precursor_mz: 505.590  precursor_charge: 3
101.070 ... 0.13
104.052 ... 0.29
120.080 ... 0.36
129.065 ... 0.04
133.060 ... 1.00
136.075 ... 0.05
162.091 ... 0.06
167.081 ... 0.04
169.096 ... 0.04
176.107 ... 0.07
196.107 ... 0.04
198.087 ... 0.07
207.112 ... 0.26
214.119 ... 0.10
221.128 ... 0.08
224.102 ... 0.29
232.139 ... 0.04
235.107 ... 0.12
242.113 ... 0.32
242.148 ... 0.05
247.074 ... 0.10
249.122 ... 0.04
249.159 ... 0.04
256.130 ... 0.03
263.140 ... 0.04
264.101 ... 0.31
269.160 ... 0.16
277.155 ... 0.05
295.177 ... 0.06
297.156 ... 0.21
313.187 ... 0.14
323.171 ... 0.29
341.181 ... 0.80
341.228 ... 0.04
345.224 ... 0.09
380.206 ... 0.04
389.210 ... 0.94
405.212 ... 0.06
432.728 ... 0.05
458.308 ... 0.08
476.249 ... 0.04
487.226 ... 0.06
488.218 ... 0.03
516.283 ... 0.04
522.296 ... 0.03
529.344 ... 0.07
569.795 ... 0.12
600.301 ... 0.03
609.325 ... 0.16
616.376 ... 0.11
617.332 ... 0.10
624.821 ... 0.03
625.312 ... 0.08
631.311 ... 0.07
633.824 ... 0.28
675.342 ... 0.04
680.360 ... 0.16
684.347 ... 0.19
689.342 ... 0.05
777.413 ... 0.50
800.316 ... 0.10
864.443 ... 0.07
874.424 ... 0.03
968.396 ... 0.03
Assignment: FTQANSEVSALLGR plus a sodium ion in place of a proton (+21.982 Da), site not determined (0.90)
Observed mass: 1513.748 Da
Interpreted peaks: 120.080 is imm. F | 633.824 is y12++ | 684.347 is y13++ | 101.070 is imm. Q | 569.795 is y11++ | 616.376 is y6 | 800.316 is b7 | 345.224 is y3 | 458.308 is y4 | 625.312 is y12-NH3++ | 221.128 is a2 | 529.344 is y5 | 232.139 is y2 | 249.122 is b2 | 675.342 is y13-H2O++ | 624.821 is y12-H2O++

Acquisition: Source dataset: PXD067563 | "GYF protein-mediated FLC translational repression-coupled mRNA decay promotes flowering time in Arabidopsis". This one is from Arabidopsis thaliana. Recorded for this sample: material: seedlings; time: 1 week old; genotype: wild type; treatment: GFP-Trap pull-down; extract: GFP-Trap immunoprecipitate, on-bead digest. The proteins were cleaved with trypsin. MS/MS on Orbitrap Eclipse, fragmentation by HCD.